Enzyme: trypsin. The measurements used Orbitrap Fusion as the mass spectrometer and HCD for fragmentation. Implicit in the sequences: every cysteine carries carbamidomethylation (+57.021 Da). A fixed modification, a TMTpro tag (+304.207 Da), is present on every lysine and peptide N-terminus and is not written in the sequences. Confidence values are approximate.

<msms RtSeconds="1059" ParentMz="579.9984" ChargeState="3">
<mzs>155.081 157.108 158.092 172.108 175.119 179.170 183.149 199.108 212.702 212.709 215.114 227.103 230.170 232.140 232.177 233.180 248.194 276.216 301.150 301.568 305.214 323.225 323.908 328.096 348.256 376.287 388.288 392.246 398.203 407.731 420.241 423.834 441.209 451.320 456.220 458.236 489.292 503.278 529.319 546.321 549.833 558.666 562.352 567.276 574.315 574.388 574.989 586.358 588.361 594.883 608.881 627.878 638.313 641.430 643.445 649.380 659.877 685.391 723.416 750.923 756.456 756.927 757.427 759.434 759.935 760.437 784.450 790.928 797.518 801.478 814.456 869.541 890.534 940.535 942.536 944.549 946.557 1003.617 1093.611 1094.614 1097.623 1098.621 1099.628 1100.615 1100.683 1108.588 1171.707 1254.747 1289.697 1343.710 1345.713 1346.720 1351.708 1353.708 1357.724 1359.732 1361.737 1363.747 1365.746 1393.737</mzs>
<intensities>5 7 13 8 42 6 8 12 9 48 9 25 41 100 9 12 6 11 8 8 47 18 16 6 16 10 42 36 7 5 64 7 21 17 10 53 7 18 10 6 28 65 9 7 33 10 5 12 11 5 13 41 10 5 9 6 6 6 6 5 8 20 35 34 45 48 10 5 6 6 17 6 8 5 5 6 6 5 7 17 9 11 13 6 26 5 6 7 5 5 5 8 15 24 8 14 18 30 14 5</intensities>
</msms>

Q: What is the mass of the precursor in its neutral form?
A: 1736.973 Da, from (m/z − 1.00728) × 3.

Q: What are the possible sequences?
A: DM(ox)APLKPEGR
Conf.: 0.99

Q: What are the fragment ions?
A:
157.108 y1-18
158.092 y1-17
175.119 y1
215.114 y2-17
232.140 y2
305.214 intact tag
392.246 a1
420.241 b1
441.209 y4-17
458.236 y4
503.278 b2-64
558.666 p-64^3
567.276 b2
574.315 b3-64
586.358 y8^2
627.878 y9-64^2
638.313 b3
643.445 internal PLK
659.877 y9^2
784.450 b5-64
869.541 internal PLKPE
890.534 y5
1003.617 y6
1100.683 y7
1171.707 y8
1254.747 y9-64

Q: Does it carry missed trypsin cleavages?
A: No missed sites.

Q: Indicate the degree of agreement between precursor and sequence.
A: Against the calculated m/z of 579.9986, the error is -0.4 ppm.

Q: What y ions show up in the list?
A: y1, y2, y4, y5, y6, y7, y8 and y9.